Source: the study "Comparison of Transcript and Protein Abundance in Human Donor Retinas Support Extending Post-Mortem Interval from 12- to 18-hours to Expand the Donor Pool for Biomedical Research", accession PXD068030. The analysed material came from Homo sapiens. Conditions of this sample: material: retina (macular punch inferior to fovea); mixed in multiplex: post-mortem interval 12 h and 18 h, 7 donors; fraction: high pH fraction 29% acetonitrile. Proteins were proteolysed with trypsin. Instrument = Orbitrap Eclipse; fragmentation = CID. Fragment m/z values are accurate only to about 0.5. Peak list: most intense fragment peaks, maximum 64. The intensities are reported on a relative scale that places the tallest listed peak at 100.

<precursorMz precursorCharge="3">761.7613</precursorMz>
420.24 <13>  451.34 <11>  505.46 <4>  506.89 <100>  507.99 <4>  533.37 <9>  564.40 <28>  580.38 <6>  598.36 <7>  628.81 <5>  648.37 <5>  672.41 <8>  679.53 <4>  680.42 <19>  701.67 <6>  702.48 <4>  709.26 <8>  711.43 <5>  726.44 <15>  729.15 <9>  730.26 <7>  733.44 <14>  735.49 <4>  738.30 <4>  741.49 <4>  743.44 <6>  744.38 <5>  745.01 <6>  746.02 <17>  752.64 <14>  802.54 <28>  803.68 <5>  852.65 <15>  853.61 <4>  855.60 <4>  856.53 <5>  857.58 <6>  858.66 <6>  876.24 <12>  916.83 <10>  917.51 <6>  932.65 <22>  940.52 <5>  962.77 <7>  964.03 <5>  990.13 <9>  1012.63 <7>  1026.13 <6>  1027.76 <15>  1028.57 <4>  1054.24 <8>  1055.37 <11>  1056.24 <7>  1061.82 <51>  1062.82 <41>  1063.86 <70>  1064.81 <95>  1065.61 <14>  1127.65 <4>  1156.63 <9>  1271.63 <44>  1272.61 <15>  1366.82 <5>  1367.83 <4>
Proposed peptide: [TMTpro]-DIFPYSEN[Deamidated]K[TMTpro]EK[TMTpro] - firm, 99%
PTMs: a TMTpro tag on the N-terminus, deamidation on N8, a TMTpro tag on K9 and a TMTpro tag on K11
Elemental formula: C86[13C]21H166N16[15N]6O31
Calculated monoisotopic mass: 2282.2616 Da
Protein: PC4 and SFRS1-interacting protein (PSIP1, O75475)
Position in protein: 57-67
Species: Homo sapiens
Measured neutral mass: 2282.262 Da
Residues the ladder does not order: P4-Y5
Ion assignments:
420.24 <13> [b1]  451.34 <11> [y1]  505.46 <4> [?]  506.89 <100> [y3++]  507.99 <4> [?]  533.37 <9> [b2]  564.40 <28> [y4++]  580.38 <6> [y2]  598.36 <7> [?]  628.81 <5> [y5++]  648.37 <5> [?]  672.41 <8> [y6++]  679.53 <4> [?]  680.42 <19> [b3]  701.67 <6> [?]  702.48 <4> [?]  709.26 <8> [?]  711.43 <5> [?]  726.44 <15> [?]  729.15 <9> [?]  730.26 <7> [?]  733.44 <14> [?]  735.49 <4> [?]  738.30 <4> [?]  741.49 <4> [?]  743.44 <6> [?]  744.38 <5> [?]  745.01 <6> [?]  746.02 <17> [?]  752.64 <14> [?]  802.54 <28> [y8++]  803.68 <5> [?]  852.65 <15> [b9++]  853.61 <4> [?]  855.60 <4> [?]  856.53 <5> [?]  857.58 <6> [?]  858.66 <6> [?]  876.24 <12> [y9++]  916.83 <10> [b10++]  917.51 <6> [?]  932.65 <22> [y10++]  940.52 <5> [b5]  962.77 <7> [?]  964.03 <5> [?]  990.13 <9> [?]  1012.63 <7> [y3]  1026.13 <6> [?]  1027.76 <15> [?]  1028.57 <4> [?]  1054.24 <8> [?]  1055.37 <11> [?]  1056.24 <7> [?]  1061.82 <51> [?]  1062.82 <41> [?]  1063.86 <70> [?]  1064.81 <95> [?]  1065.61 <14> [?]  1127.65 <4> [y4]  1156.63 <9> [b7]  1271.63 <44> [b8]  1272.61 <15> [b8 isotope]  1366.82 <5> [?]  1367.83 <4> [?]